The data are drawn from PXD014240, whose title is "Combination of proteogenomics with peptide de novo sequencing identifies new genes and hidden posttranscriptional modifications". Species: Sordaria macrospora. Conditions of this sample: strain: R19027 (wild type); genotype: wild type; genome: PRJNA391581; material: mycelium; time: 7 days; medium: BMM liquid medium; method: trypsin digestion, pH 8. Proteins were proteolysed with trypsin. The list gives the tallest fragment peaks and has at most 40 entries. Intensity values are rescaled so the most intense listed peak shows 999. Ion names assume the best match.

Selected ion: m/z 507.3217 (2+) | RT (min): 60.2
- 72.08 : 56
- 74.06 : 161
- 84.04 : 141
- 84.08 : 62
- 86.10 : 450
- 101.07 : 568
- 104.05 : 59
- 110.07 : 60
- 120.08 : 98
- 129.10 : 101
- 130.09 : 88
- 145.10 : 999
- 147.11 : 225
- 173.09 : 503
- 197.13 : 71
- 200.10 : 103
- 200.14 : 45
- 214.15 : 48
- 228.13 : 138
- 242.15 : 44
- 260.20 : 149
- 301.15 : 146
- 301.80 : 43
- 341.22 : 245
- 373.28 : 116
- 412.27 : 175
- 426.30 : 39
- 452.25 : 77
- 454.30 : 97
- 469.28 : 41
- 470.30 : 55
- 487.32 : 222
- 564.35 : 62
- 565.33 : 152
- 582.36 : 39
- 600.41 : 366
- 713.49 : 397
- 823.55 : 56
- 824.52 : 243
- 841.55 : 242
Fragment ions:
147.11 → y1
260.20 → y2
373.28 → y3
487.32 → y4
600.41 → y5
713.49 → y6
841.55 → y7
173.09 → b2
301.15 → b3
129.10 → y1-H2O
130.09 → y1-NH3
470.30 → y4-NH3
824.52 → y7-NH3
74.06 → a1
145.10 → a2
200.10 → AQ internal
200.14 → LN-CO internal
214.15 → QL-CO internal
228.13 → LN internal
242.15 → QL internal
341.22 → LLN internal
454.30 → LLNL internal
469.28 → QLLN internal
84.04 → imm. Q-NH3
84.08 → imm. K-NH3
86.10 → imm. L/I
101.07 → imm. Q
Match: TAQLLNLLK - 0.99
Modified residues: none
Molecular formula: C46H84N12O13
Calculated monoisotopic mass: 1012.6281 Da
Share of listed intensity explained: 86%
Bonds covered: 7 of 8
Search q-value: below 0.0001
Protein: EDC4-like protein pdc1 beta-propeller domain-containing protein (SMACR_04128, A0A8S8ZG54)
Protein positions: 137-145
Protein's organism: Sordaria macrospora
Order not fixed by the main ion series: T1-A2